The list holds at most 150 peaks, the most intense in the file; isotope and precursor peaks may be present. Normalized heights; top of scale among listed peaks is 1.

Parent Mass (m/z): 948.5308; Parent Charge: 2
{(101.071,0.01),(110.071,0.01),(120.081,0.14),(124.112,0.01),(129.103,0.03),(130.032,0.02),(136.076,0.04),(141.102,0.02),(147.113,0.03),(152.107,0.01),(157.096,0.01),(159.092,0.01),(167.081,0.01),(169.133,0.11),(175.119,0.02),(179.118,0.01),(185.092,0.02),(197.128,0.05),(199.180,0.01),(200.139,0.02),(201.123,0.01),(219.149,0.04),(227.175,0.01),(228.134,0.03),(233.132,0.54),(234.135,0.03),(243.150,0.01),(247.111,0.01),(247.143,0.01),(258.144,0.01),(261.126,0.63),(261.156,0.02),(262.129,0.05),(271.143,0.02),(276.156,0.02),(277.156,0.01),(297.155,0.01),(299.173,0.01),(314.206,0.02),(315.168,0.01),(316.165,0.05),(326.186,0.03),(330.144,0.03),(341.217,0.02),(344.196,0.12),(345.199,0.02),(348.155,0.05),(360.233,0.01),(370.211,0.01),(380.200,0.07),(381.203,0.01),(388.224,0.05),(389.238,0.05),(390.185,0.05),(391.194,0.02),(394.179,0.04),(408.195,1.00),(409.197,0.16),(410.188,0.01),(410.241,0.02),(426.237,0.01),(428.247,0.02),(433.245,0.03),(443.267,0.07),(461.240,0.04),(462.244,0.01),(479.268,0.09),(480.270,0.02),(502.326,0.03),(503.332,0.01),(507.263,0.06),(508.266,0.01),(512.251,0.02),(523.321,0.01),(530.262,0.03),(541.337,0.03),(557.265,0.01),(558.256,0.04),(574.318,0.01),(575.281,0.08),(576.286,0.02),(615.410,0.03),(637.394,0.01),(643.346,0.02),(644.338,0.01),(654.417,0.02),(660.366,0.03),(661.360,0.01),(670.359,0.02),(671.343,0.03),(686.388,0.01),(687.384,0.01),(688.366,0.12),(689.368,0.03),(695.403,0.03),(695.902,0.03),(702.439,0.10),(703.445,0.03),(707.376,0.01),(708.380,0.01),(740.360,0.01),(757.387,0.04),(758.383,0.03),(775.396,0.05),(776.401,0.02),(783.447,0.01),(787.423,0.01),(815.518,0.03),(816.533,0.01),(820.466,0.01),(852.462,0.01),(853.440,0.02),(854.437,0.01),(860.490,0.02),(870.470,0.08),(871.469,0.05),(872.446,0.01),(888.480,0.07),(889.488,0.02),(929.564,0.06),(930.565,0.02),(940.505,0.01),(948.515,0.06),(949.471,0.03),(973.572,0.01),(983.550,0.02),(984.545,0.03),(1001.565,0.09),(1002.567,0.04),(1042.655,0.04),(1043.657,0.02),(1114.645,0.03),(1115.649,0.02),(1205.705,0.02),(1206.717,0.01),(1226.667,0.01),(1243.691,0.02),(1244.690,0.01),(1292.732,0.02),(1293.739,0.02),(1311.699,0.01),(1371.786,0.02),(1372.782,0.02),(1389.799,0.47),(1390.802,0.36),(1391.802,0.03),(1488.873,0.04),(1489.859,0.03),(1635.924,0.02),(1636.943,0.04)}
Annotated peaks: 120.081: F immonium, 129.103: y(1)-18, 136.076: Y immonium, 147.113: y(1), 157.096: int. PS-28, 167.081: int. PS-18, 185.092: int. PS, 197.128: b(2)-64, 199.180: int. LI-28, 200.139: int. IN-28, 201.123: int. IS, 219.149: int. FV-28, 227.175: int. LI, 228.134: int. IN, 233.132: a(2), 234.135: a(2) isotope, 247.143: int. FV, 258.144: y(2)-18, 261.126: b(2), 262.129: b(2) isotope, 276.156: y(2), 277.156: int. YI, 297.155: int. NIS-18, 314.206: int. ISL, 315.168: int. NIS, 330.144: int. PSY-18, 341.217: int. INI, 344.196: b(3)-64, 345.199: b(3)-64 isotope, 348.155: int. PSY, 380.200: a(3), 381.203: a(3) isotope, 389.238: y(3), 390.185: b(3)-18, 408.195: b(3), 409.197: b(3) isotope, 428.247: int. INIS, 443.267: b(4)-64, 461.240: int. PSYI, 462.244: int. PSYI isotope, 479.268: a(4), 480.270: a(4) isotope, 502.326: y(4), 503.332: y(4) isotope, 507.263: b(4), 508.266: b(4) isotope, 575.281: int. PSYIN, 576.286: int. PSYIN isotope, 615.410: y(5), 686.388: y(12)-18^2, 688.366: int. PSYINI, 689.368: int. PSYINI isotope, 695.403: y(12)^2, 695.902: y(12)^2 isotope, 702.439: y(6), 703.445: y(6) isotope, 815.518: y(7), 929.564: y(8), 930.565: y(8) isotope, 1042.655: y(9), 1043.657: y(9) isotope, 1205.705: y(10), 1206.717: y(10) isotope, 1292.732: y(11), 1293.739: y(11) isotope, 1371.786: y(12)-18, 1372.782: y(12)-17, 1389.799: y(12), 1390.802: y(12) isotope, 1391.802: y(12) 2nd isotope, 1488.873: y(13), 1635.924: y(14)
Interpretation: M[Oxidation]IFVPSYINISLILEK (0.99)
Modifications: oxidation on M1
Elemental formula: C90H146N18O24S
Monoisotopic mass: 1895.0478 Da
Explained intensity: 74%
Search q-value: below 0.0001
Protein's organism: Mus musculus

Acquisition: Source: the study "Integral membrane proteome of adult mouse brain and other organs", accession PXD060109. The sample was taken from Mus musculus. Conditions of this sample: genotype: wild type; material: spleen; extract: integral membrane fraction (carbonate-extracted); time: adult. The peptides result from digestion with trypsin.